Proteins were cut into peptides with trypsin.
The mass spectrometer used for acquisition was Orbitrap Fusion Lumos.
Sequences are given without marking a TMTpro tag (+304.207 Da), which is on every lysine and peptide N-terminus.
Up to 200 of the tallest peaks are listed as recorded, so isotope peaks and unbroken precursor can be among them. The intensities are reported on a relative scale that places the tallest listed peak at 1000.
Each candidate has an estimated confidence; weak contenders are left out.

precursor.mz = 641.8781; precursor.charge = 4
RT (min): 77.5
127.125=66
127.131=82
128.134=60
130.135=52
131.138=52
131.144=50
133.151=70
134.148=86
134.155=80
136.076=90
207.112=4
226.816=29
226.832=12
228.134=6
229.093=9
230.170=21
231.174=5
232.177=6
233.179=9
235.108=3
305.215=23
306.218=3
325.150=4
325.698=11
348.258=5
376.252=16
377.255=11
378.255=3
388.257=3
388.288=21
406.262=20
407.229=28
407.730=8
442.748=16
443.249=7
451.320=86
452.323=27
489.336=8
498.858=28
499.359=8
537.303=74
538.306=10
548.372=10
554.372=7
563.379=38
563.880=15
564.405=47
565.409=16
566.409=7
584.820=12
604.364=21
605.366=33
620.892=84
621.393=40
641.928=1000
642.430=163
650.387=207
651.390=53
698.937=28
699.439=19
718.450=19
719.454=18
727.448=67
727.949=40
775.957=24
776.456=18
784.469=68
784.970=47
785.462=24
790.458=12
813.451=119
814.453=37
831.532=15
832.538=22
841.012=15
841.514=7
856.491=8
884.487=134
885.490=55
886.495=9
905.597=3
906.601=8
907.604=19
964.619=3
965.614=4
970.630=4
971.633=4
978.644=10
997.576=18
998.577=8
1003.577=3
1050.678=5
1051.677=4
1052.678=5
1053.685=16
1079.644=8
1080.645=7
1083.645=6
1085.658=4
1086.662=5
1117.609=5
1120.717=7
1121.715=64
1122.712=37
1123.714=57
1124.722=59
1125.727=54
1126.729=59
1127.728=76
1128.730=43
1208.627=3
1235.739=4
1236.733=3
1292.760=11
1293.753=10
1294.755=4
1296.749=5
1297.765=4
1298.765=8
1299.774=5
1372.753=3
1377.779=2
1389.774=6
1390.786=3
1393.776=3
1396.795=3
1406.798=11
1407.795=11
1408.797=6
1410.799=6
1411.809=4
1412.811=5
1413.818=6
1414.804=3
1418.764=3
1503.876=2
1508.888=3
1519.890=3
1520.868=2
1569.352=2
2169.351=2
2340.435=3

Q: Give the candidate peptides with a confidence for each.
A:
* TMLYAINGGVDEKLK	firm

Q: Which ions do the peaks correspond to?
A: 451.320 [y1], 564.405 [y2], 498.858 [y3 2+], 563.379 [y4 2+], 620.892 [y5 2+], 698.937 [y7 2+], 727.448 [y8 2+], 784.469 [y9 2+], 841.012 [y10 2+], 406.262 [b1], 537.303 [b2], 650.387 [b3], 813.451 [b4], 884.487 [b5], 997.576 [b6], 554.372 [y4-H2O 2+], 718.450 [y8-H2O 2+], 775.957 [y9-NH3 2+], 1208.627 [b9-NH3], 856.491 [a5], 207.112 [internal-YA-CO], 228.134 [internal-IN], 229.093 [internal-NGG], 235.108 [internal-YA], 136.076 [Y immonium], 305.215 [cleaved tag], 127.125 [reporter ion], 127.131 [reporter ion], 128.134 [reporter ion], 130.135 [reporter ion], 131.138 [reporter ion], 131.144 [reporter ion], 133.151 [reporter ion], 134.148 [reporter ion], 134.155 [reporter ion], 306.218 [cleaved tag M+1], 452.323 [y1 M+1], 499.359 [y3 2+ M+1], 538.306 [b2 M+1], 563.880 [y4 2+ M+1], 565.409 [y2 M+1], 566.409 [y2 M+2], 621.393 [y5 2+ M+1], 651.390 [b3 M+1], 699.439 [y7 2+ M+1], 727.949 [y8 2+ M+1], 776.456 [y9-NH3 2+ M+1], 784.970 [y9 2+ M+1], 814.453 [b4 M+1], 841.514 [y10 2+ M+1], 885.490 [b5 M+1], 886.495 [b5 M+2], 998.577 [b6 M+1]

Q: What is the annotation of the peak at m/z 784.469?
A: The ion y9 2+ accounts for m/z 784.469: the last 9 residues (NGGVDEKLK), charge 2+.

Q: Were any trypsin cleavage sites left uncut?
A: 1 missed, following K13.

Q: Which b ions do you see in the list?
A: b1, b2, b3, b4, b5 and b6.

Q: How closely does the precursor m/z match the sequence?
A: theoretical_mz=641.8789; error=-1.3 ppm.